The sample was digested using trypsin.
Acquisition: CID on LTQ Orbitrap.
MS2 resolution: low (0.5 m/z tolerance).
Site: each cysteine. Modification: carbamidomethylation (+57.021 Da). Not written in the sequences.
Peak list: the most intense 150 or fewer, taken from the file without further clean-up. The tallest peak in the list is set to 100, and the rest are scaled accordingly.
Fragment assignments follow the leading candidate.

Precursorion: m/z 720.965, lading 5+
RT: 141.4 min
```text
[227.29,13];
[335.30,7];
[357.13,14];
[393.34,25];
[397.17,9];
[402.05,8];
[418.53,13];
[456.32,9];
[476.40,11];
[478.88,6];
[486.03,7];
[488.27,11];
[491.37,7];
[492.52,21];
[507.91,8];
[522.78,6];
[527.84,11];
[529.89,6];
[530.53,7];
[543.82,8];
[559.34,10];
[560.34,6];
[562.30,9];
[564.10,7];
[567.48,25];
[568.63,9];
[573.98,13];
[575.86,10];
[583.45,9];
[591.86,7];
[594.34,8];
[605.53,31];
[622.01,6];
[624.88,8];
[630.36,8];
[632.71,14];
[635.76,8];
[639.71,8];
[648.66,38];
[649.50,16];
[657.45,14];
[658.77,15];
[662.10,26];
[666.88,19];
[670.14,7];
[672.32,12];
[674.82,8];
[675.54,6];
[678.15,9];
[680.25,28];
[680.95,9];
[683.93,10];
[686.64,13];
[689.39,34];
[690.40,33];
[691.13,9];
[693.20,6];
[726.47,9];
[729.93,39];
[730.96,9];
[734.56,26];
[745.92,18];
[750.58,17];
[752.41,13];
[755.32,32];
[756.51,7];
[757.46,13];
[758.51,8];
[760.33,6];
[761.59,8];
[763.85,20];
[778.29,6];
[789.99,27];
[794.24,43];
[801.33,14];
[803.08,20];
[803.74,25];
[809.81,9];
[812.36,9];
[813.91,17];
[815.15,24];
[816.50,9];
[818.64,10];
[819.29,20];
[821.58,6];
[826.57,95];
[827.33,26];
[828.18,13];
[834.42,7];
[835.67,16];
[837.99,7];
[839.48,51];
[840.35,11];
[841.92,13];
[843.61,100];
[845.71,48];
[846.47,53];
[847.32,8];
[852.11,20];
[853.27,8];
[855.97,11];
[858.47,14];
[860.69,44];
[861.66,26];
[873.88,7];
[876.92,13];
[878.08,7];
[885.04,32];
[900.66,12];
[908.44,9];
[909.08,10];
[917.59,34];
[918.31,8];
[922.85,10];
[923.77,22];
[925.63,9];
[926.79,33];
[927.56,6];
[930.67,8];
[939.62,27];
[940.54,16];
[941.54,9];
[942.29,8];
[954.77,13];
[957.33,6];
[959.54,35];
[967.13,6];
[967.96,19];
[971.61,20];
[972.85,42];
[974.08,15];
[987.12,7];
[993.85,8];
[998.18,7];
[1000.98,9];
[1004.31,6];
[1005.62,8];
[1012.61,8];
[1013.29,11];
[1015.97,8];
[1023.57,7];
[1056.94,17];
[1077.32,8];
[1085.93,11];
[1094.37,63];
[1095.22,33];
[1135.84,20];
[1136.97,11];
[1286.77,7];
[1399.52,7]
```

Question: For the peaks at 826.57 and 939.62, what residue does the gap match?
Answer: Gap: 113.05 | Match: leucine or isoleucine (L/I) | Residue mass: 113.08

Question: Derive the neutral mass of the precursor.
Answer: With 1.00728 as the proton mass, (m/z − 1.00728) × 5 = 3599.789 Da.

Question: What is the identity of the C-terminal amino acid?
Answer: R, arginine.

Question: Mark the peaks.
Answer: 826.57 [b8], 1094.37 [y18++], 845.71 [y21+++], 860.69 [y14++], 972.85 [y8], 729.93 [y18+++], 885.04 [b16++], 605.53 [y5], 939.62 [b9], 734.56 [y6], 393.34 [y3], 567.48 [b5], 492.52 [y4], 1135.84 [y9], 1056.94 [b19++], 940.54 [b9 isotope], 835.67 [y7], 657.45 [b12++], 1136.97 [y9 isotope], 818.64 [y7-NH3], 568.63 [b5 isotope]

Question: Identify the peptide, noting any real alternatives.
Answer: ACVVHGSDLKDMTPEQLDDILKYHTEIVFAR (0.99)

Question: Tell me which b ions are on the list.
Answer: b5, b8, b9, b12, b16 and b19.

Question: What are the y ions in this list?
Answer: y3, y4, y5, y6, y7, y8, y9, y14, y18 and y21.